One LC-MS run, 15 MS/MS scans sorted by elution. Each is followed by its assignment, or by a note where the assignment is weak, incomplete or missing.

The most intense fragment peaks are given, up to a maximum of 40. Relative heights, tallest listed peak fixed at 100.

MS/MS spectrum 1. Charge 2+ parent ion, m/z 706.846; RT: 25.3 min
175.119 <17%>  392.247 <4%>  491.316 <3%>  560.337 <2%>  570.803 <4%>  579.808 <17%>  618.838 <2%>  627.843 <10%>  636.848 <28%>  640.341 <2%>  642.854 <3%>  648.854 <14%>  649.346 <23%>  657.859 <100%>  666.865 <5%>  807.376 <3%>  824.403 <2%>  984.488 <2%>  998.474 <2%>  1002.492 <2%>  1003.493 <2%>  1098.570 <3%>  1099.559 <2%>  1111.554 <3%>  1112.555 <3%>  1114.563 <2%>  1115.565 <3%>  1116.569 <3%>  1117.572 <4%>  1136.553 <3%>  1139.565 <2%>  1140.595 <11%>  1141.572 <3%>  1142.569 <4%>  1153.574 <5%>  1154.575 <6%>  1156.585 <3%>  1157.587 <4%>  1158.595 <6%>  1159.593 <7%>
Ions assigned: y1 +R at 175.119; b1 +[TMTpro]-S at 392.247; b2 +V at 491.316; y7-H3PO4 at 824.403; b3-H3PO4 at 560.337; b7-H3PO4 at 984.488; b8-H3PO4 at 1140.595; b8-H3PO4 2+ at 570.803; precursor-H3PO4 2+ at 657.859
Best match: [TMTpro]-SVS[Phospho]SSSYRR (prob. 0.35); [TMTpro]-SVSSSS[Phospho]YRR (prob. 0.25); [TMTpro]-SVSSS[Phospho]SYRR (prob. 0.20); [TMTpro]-SVSS[Phospho]SSYRR (prob. 0.15)
Taxon: Mus musculus
Precursor neutral mass: 1411.677 Da

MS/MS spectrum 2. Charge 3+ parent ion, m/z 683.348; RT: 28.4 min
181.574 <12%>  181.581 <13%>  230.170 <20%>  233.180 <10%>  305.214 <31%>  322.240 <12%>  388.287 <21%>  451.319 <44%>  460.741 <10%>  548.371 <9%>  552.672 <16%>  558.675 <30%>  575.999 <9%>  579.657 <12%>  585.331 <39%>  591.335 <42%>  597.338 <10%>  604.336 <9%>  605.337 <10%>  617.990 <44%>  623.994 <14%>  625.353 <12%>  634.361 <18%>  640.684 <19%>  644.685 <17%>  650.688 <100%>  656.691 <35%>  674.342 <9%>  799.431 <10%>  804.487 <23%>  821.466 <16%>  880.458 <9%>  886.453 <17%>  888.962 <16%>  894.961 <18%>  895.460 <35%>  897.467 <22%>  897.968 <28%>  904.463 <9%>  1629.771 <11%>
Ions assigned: y1 +K[TMTpro] at 451.319; y4 +PQQ at 804.487; y7-NH3 2+ at 585.331; b6-H3PO4 2+ at 460.741; precursor-H3PO4 3+ at 650.688; cleaved tag at 305.214
Best match: [TMTpro]-S[Phospho]SSSERPEPQQK[TMTpro] (prob. 0.35); [TMTpro]-SS[Phospho]SSERPEPQQK[TMTpro] (prob. 0.25); [TMTpro]-SSS[Phospho]SERPEPQQK[TMTpro] (prob. 0.15); [TMTpro]-SSSS[Phospho]ERPEPQQK[TMTpro] (prob. 0.10)
Taxon: Mus musculus
Precursor neutral mass: 2047.022 Da

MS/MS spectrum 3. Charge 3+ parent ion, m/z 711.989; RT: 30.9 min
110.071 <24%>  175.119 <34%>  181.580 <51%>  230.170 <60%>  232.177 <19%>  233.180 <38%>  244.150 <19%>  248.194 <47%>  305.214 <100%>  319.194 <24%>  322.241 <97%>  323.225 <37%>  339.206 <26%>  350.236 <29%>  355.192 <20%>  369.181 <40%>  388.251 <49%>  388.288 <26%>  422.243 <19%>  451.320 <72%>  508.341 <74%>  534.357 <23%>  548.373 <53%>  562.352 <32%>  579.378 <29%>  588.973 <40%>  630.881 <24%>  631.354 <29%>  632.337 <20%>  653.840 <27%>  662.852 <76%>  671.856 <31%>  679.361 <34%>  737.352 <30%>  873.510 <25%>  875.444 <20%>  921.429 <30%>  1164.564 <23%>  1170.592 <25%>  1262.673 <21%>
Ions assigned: nothing assigned
Best match: unidentified
Precursor neutral mass: 2132.945 Da

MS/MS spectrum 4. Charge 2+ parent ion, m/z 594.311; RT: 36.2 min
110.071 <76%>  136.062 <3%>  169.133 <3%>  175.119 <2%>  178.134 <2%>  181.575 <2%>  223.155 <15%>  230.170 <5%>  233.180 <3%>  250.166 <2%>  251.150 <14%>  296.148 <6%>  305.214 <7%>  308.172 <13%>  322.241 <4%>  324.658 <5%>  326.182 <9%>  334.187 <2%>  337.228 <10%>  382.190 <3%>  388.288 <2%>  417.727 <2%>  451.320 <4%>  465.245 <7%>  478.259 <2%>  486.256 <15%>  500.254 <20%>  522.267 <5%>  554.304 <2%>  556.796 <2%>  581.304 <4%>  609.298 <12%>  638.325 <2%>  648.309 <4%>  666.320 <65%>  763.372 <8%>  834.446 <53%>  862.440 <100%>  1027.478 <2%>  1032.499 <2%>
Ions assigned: nothing assigned
Best match: none found
Precursor neutral mass: 1186.607 Da

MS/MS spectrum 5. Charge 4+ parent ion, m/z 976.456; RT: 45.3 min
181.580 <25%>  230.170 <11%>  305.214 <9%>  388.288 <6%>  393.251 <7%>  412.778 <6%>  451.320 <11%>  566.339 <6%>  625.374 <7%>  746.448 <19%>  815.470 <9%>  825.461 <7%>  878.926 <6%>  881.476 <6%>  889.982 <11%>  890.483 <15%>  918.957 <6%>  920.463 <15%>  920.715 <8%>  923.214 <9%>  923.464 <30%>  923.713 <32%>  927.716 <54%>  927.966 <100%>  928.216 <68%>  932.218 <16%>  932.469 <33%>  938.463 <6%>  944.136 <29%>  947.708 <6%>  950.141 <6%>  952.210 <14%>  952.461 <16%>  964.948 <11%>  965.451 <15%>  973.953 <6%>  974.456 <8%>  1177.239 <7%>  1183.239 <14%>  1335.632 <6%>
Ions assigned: y1 +K[TMTpro] at 451.320; y13 2+ at 825.461; y14 2+ +E at 889.982; b4 at 746.448; y14-NH3 2+ at 881.476; b5-H3PO4 at 815.470; cleaved tag at 305.214; y14 2+ M+1 at 890.483
Best match: [TMTpro]-GLRDS[Phospho]PS[Phospho]SSEDREEDEPSSRPVTSQTASK[TMTpro] (prob. 0.15); [TMTpro]-GLRDS[Phospho]PSS[Phospho]SEDREEDEPSSRPVTSQTASK[TMTpro] (prob. 0.10); [TMTpro]-GLRDS[Phospho]PSSS[Phospho]EDREEDEPSSRPVTSQTASK[TMTpro] (prob. 0.10); [TMTpro]-GLRDS[Phospho]PSSSEDREEDEPSSRPVTSQTAS[Phospho]K[TMTpro] (prob. 0.05)
Precursor neutral mass: 3901.795 Da

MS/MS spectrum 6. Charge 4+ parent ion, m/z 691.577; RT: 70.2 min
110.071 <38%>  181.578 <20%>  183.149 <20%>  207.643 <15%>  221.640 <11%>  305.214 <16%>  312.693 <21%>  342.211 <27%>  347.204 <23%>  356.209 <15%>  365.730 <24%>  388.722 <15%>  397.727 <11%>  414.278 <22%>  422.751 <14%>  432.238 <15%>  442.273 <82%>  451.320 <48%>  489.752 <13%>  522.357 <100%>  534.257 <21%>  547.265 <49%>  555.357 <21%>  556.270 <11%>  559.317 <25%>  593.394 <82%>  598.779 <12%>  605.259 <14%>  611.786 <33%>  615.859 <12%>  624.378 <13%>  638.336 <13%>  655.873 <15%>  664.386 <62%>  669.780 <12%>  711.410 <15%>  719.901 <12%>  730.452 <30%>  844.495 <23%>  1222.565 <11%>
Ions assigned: y1 +K[TMTpro] at 451.320; y2 +A at 522.357; y3 +A at 593.394; y4 +H at 730.452; y4 2+ at 365.730; y5 +N at 844.495; y5 2+ at 422.751; y8 2+ +SSV at 559.317; y9 2+ +L at 615.859; y10 2+ +P at 664.386; b1 +[TMTpro]-H at 442.273; b1 2+ at 221.640; b2 +L at 555.357; y10-NH3 2+ at 655.873; y11-H2O 2+ at 719.901; b3-H3PO4 at 624.378; b3-H3PO4 2+ at 312.693; b4-H3PO4 at 711.410; b4-H3PO4 2+ at 356.209; b8-H3PO4 2+ at 605.259; b9-H3PO4 2+ at 669.780; a1 at 414.278; Imm-H at 110.071; cleaved tag at 305.214
Best match: [TMTpro]-HLS[Phospho]STS[Phospho]DDEPLSSVNHAAK[TMTpro] (prob. 0.65); [TMTpro]-HLS[Phospho]ST[Phospho]SDDEPLSSVNHAAK[TMTpro] (prob. 0.15); [TMTpro]-HLSS[Phospho]TS[Phospho]DDEPLSSVNHAAK[TMTpro] (prob. 0.10)
Taxon: Mus musculus
Precursor neutral mass: 2762.279 Da

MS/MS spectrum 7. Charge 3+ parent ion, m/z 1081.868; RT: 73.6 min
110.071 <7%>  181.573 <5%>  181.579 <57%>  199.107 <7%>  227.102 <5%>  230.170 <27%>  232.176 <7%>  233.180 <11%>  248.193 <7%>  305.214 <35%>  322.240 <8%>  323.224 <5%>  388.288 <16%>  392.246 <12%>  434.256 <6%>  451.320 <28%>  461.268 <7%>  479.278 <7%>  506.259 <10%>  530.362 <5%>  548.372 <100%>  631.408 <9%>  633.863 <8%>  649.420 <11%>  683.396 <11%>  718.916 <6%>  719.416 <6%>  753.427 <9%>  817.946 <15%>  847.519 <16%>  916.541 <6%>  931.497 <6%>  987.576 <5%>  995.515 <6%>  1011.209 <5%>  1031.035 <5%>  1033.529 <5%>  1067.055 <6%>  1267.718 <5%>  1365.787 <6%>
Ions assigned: y1 +K[TMTpro] at 451.320; y2 +P at 548.372; y3 +T at 649.420; y5 +PT at 847.519; b1 +[TMTpro]-S at 392.246; b2 +S at 479.278; b6 2+ at 633.863; b7 +V at 1365.787; b7 2+ at 683.396; b8 2+ +A at 718.916; y2-H2O at 530.362; y3-H2O at 631.408; y6-H3PO4 at 916.541; y7-H3PO4 at 987.576; b2-H2O at 461.268; b9-H3PO4 2+ at 753.427; b10-H3PO4 2+ at 817.946; b13-H3PO4 2+ at 995.515; b14-H3PO4 2+ at 1031.035; int PT at 199.107; int EP at 227.102; cleaved tag at 305.214; b8 2+ M+1 at 719.416
Best match: [TMTpro]-SSPK[TMTpro]EEVAS[Phospho]EPEEAAS[Phospho]PTTPK[TMTpro] (prob. 0.99)
Molecular formula: C115[13C]21H224N26[15N]6O53P2
Taxon: Mus musculus
Precursor neutral mass: 3242.582 Da

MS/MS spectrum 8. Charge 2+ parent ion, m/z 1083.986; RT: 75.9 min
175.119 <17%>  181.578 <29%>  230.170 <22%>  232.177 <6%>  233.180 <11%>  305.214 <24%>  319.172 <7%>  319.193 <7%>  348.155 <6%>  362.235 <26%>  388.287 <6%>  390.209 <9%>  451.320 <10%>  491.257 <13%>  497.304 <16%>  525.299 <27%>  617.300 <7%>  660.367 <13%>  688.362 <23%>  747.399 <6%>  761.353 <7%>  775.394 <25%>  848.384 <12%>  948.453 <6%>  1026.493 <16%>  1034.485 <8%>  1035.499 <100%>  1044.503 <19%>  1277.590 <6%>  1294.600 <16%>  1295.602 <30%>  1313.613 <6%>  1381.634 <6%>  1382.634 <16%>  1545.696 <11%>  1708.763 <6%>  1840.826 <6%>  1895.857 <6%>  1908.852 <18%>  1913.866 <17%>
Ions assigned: y1 +R at 175.119; y3 +GS at 319.172; y4 +A at 390.209; y5 +T at 491.257; b1 +[TMTpro]-G at 362.235; b2 +Y at 525.299; b3 +Y at 688.362; b4 +S at 775.394; y7-H3PO4 at 617.300; y9-H3PO4 at 761.353; y10-H3PO4 at 848.384; y12-H3PO4 at 1034.485; y14-H3PO4 at 1294.600; y15-H3PO4 at 1381.634; a2 at 497.304; a3 at 660.367; a4 at 747.399; int YSP at 348.155; cleaved tag at 305.214
Best match: [TMTpro]-GYYSPYSVSGSGS[Phospho]TAGSR (prob. 0.85); [TMTpro]-GYYSPYSVSGS[Phospho]GSTAGSR (prob. 0.05)
Molecular formula: C84[13C]7H137N22[15N]2O35P
Taxon: Mus musculus
Precursor neutral mass: 2165.957 Da

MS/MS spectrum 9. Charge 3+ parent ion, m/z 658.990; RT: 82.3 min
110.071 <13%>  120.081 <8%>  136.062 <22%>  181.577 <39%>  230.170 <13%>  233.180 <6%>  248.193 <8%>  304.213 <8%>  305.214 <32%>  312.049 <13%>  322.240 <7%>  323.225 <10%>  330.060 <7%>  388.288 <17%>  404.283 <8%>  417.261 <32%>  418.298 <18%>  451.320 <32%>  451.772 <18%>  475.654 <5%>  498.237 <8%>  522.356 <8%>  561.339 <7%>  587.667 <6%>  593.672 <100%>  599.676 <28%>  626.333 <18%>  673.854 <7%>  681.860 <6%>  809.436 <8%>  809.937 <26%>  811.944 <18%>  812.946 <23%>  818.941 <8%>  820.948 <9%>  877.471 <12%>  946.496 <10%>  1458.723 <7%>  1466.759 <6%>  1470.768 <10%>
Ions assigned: y1 +K[TMTpro] at 451.320; y2 2+ +R at 304.213; y4 2+ +PE at 417.261; b1 +[TMTpro]-L at 418.298; y5-H3PO4 2+ at 451.772; b5-H3PO4 at 877.471; precursor-H3PO4 3+ at 626.333; Imm-F at 120.081; cleaved tag at 305.214
Best match: [TMTpro]-LQS[Phospho]FDS[Phospho]PERK[TMTpro] (prob. 0.75)
Precursor neutral mass: 1973.948 Da

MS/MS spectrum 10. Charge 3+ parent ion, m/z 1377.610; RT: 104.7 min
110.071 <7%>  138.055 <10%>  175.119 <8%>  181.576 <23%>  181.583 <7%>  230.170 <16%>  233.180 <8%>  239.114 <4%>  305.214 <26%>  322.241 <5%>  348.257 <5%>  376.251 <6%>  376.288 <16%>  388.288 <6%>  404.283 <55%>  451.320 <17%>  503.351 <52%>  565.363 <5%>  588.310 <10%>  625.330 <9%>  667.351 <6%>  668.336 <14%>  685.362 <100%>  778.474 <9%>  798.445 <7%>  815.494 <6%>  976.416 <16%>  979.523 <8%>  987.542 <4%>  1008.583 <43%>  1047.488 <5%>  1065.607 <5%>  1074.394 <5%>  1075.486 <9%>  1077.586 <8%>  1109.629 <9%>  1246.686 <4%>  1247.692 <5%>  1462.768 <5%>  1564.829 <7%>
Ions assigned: y1 +R at 175.119; y6 at 588.310; y7 +P at 685.362; y8 +L at 798.445; y10 +PL at 1008.583; y11 +T at 1109.629; y12 +H at 1246.686; y14 +SE at 1462.768; b1 +[TMTpro]-V at 404.283; b2 +V at 503.351; b5 +PSQ at 815.494; b7 +GD at 987.542; y7-H2O at 667.351; y7-NH3 at 668.336; a1 at 376.288; int HT at 239.114; Imm-H at 110.071; cleaved tag at 305.214; y12 M+1 at 1247.692
Best match: [TMTpro]-VVPSQGDS[Phospho]DSDTDS[Phospho]SQEENQVSEHTPLLPPSASAR (prob. 0.15); [TMTpro]-VVPSQGDS[Phospho]DS[Phospho]DTDSSQEENQVSEHTPLLPPSASAR (prob. 0.15); [TMTpro]-VVPSQGDS[Phospho]DSDTDSS[Phospho]QEENQVSEHTPLLPPSASAR (prob. 0.15); [TMTpro]-VVPSQGDS[Phospho]DSDT[Phospho]DSSQEENQVSEHTPLLPPSASAR (prob. 0.10)
Precursor neutral mass: 4129.808 Da

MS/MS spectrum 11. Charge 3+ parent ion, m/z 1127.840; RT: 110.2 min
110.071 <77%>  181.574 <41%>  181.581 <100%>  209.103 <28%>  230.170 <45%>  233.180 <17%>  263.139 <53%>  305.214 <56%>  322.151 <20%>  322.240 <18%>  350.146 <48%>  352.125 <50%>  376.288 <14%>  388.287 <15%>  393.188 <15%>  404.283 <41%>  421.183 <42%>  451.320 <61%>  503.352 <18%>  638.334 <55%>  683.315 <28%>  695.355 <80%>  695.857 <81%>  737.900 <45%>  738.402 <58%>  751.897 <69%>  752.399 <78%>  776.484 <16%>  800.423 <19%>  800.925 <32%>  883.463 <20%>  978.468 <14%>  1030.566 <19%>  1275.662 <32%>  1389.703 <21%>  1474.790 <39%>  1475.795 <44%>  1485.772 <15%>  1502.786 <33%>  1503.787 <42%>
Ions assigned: y2 +PF at 263.139; y6 at 683.315; b1 +[TMTpro]-V at 404.283; b2 +V at 503.352; b10 at 1275.662; b10 2+ at 638.334; b11 +N at 1389.703; b11 2+ at 695.355; b12 +L at 1502.786; b12 2+ at 751.897; b13 2+ +P at 800.423; b12-NH3 at 1485.772; b15-H3PO4 2+ at 883.463; a1 at 376.288; a12 at 1474.790; int PDH at 350.146; int PDHA at 421.183; Imm-H at 110.071; cleaved tag at 305.214; b11 2+ M+1 at 695.857; b12 2+ M+1 at 752.399; b13 2+ M+1 at 800.925; a12 M+1 at 1475.795; b12 M+1 at 1503.787
Best match: [TMTpro]-VVGGRENGSDNLPPS[Phospho]PGS[Phospho]GDQTLPDHAPF (prob. 0.45); [TMTpro]-VVGGRENGSDNLPPS[Phospho]PGSGDQT[Phospho]LPDHAPF (prob. 0.40)
Taxon: Mus musculus
Precursor neutral mass: 3380.498 Da

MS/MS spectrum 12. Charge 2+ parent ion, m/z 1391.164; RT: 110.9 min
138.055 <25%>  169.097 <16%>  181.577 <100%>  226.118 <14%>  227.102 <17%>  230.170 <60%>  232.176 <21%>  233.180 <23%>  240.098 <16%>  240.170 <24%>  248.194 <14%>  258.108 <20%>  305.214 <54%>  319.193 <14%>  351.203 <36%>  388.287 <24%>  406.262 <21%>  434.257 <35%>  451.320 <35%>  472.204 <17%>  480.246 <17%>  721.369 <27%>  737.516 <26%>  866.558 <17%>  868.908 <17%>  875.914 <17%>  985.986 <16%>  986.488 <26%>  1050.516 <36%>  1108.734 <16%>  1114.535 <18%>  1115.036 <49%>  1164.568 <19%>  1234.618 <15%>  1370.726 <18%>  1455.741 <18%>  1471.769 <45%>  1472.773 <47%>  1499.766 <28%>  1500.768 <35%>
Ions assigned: b1 +[TMTpro]-E at 434.257; b4 +TAD at 721.369; b11 at 1499.766; b16 2+ at 985.986; b18 2+ +QE at 1114.535; b9-NH3 at 1234.618; a1 at 406.262; a11 at 1471.769; cleaved tag at 305.214; b16 2+ M+1 at 986.488; a11 M+1 at 1472.773; b11 M+1 at 1500.768
Best match: [TMTpro]-ETADRVSSTFTPSTGEQEVS[Phospho]VGL (prob. 0.60)
Precursor neutral mass: 2780.313 Da

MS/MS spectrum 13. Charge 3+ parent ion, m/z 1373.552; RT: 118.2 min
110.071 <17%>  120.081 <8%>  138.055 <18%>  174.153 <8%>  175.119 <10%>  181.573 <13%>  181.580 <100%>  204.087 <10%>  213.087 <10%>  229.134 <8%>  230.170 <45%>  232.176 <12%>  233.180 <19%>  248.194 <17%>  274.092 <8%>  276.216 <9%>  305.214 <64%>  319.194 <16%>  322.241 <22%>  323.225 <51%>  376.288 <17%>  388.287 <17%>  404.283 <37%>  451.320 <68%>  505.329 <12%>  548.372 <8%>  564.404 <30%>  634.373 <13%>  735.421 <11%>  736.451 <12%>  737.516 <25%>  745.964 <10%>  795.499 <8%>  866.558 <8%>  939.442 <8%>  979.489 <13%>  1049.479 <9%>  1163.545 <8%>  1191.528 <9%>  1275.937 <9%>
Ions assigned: nothing assigned
Best match: no peptide assigned
Precursor neutral mass: 4117.634 Da

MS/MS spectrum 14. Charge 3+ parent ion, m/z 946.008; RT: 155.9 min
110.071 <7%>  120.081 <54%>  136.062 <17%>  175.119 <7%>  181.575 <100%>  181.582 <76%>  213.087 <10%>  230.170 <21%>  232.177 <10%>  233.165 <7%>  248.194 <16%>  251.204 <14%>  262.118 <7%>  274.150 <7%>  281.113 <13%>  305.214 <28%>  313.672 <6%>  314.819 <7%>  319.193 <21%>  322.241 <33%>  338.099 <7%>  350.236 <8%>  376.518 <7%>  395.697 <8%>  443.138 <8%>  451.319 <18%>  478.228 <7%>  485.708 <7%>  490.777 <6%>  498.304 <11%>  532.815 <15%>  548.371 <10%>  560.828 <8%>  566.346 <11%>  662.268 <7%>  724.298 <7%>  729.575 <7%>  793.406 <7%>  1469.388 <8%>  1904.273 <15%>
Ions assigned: nothing assigned
Best match: no peptide assigned
Precursor neutral mass: 2835.002 Da

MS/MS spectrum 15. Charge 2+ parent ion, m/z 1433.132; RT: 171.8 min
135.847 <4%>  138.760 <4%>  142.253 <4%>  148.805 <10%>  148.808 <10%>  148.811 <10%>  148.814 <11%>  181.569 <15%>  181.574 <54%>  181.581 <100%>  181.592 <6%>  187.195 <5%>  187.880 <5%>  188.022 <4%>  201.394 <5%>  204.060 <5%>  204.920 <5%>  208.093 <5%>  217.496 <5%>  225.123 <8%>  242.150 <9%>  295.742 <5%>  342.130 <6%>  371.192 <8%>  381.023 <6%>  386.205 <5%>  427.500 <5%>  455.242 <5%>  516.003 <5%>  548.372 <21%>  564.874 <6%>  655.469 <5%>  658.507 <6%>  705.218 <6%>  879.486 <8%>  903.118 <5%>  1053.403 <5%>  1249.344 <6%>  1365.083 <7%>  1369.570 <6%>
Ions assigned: y2 +PK[TMTpro] at 548.372; b3 +[Acetyl]-SLQ at 371.192; y5-H3PO4 at 879.486; b2-H2O at 225.123
Best match: [Acetyl]-SLQYGAEETPLAGS[Phospho]YGAADS[Phospho]FPK[TMTpro] (prob. 0.25); [Acetyl]-SLQYGAEETPLAGSY[Phospho]GAADS[Phospho]FPK[TMTpro] (prob. 0.20); [Acetyl]-SLQYGAEET[Phospho]PLAGSYGAADS[Phospho]FPK[TMTpro] (prob. 0.10)
Precursor neutral mass: 2864.249 Da

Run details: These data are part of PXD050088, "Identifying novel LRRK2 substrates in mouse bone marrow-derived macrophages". Species sampled: Mus musculus. The study asks how the Parkinson's disease-linked LRRK2 G2019S variant, and a kinase-dead D1994A mutant, change LRRK2 substrate phosphorylation in mouse bone marrow-derived macrophages after lysosomal damage. Wild-type and mutant macrophages, untreated or treated with LLOMe, were compared by TMTpro 16-plex proteomics and phosphoproteomics with four replicates per condition. Sample conditions: material: bone marrow-derived macrophages. Digestion was done with trypsin. Instrument = Orbitrap Eclipse; fragmentation = HCD.